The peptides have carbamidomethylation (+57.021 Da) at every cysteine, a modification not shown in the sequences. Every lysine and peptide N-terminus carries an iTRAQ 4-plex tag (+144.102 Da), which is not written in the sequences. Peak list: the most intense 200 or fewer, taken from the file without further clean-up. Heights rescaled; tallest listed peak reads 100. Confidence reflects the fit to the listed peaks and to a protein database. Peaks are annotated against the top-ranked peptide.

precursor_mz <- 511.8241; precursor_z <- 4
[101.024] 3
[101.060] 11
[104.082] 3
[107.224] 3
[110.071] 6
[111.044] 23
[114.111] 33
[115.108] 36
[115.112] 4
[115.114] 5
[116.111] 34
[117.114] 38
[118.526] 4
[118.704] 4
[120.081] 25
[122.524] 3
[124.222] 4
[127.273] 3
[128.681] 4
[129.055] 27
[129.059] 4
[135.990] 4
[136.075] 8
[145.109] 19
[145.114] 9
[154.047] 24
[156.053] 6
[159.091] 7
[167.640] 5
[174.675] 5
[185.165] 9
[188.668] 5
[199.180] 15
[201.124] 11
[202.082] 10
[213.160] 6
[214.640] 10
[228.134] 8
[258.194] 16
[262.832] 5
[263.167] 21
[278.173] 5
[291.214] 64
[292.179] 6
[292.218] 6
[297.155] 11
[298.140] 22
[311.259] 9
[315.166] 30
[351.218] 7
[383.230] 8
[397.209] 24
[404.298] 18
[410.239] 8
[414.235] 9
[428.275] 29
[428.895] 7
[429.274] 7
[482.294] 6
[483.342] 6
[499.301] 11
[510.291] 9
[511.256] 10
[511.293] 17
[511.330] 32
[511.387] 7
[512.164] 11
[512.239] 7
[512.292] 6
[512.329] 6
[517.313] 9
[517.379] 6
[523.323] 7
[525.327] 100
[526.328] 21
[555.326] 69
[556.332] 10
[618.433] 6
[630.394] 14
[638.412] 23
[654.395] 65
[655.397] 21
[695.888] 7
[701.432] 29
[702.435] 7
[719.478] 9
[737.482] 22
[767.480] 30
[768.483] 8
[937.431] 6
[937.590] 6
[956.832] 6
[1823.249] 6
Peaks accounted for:
- 291.214: y1 +K
- 428.275: y2 +H
- 214.640: y2++
- 525.327: y3 +P
- 263.167: y3++
- 638.412: y4 +L
- 737.482: y5 +V
- 937.590: y7 +SI
- 351.218: y8+++ +N
- 258.194: b1 +I
- 555.326: b4 +PAE
- 654.395: b5 +V
- 767.480: b6 +L
- 517.313: y8-H2O++
- 185.165: internal VL-CO
- 201.124: internal SI
- 202.082: internal NS
- 213.160: internal VL
- 228.134: internal LN
- 297.155: internal LNS-H2O
- 298.140: internal PAE
- 315.166: internal LNS
- 397.209: internal PAEV
- 414.235: internal NSIV
- 510.291: internal PAEVL
- 110.071: H immonium
- 145.109: whole tag
- 114.111: reporter
- 115.108: reporter
- 115.112: reporter
- 115.114: reporter
- 116.111: reporter
- 117.114: reporter
- 292.218: y1 M+1
- 429.274: y2 M+1
- 526.328: y3 M+1
- 556.332: b4 M+1
- 655.397: b5 M+1
- 768.483: b6 M+1
What it could be:
- IPAEVLILNSIVLPHK: 99%
Modified residues: only the fixed ones | Calculated mass: 2043.2700 Da | Explained intensity: 64% | Cleavages seen: 11 of 15 | Protein: Mannose-1-phosphate guanylyltransferase regulatory subunit alpha (Gmppa, Q922H4) | Location: 393-408 | Organism: Mus musculus | Residues whose order the peaks leave open: P2-E4, S10-I11

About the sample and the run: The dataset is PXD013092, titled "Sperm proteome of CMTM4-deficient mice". The sample originates from Mus musculus. Sample details: material: sperm; itraq mix: Cmtm4 knockout and wild type. Proteolysis was carried out with trypsin. Instrument of acquisition: Q Exactive.